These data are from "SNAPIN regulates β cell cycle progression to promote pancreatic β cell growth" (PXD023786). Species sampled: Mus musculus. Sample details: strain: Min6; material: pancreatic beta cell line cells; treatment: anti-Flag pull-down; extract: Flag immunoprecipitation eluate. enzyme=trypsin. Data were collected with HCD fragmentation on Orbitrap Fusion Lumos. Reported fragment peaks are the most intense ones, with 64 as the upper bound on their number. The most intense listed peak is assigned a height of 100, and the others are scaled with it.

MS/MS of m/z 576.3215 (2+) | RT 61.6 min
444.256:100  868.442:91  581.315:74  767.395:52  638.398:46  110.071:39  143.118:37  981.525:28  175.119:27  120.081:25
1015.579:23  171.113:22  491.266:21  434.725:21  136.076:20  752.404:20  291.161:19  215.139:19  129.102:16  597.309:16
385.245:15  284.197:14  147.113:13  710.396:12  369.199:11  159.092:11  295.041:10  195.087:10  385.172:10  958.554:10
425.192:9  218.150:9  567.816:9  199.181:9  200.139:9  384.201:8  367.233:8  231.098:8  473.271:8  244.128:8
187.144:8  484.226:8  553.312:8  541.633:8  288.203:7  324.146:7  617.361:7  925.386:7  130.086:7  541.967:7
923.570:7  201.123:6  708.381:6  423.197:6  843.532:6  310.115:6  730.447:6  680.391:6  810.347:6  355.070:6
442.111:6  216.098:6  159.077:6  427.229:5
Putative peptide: GIITWHPTAR (confident, 99%)
PTMs: none
Formula: C53H82N16O13
Monoisotopic mass: 1150.6247 Da
Precursor mass error: +3.2 ppm
Bond coverage: 6 of 9
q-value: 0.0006
Termini: one end was not made by the enzyme
Residues the ladder does not order: G1-I2, P7-A9
Labelled peaks:
110.071: imm. H
143.118: a2
159.092: imm. W
171.113: b2
175.119: y1
187.144: internal IT-CO
215.139: internal IT
284.197: b3
291.161: y5++
324.146: internal WH
367.233: b4-H2O
384.201: y6++
385.245: b4
425.192: internal TWH
427.229: y4-NH3
434.725: y7++
444.256: y4
491.266: y8++
553.312: b5-H2O
581.315: y5
680.391: a6
708.381: b6
767.395: y6
868.442: y7
981.525: y8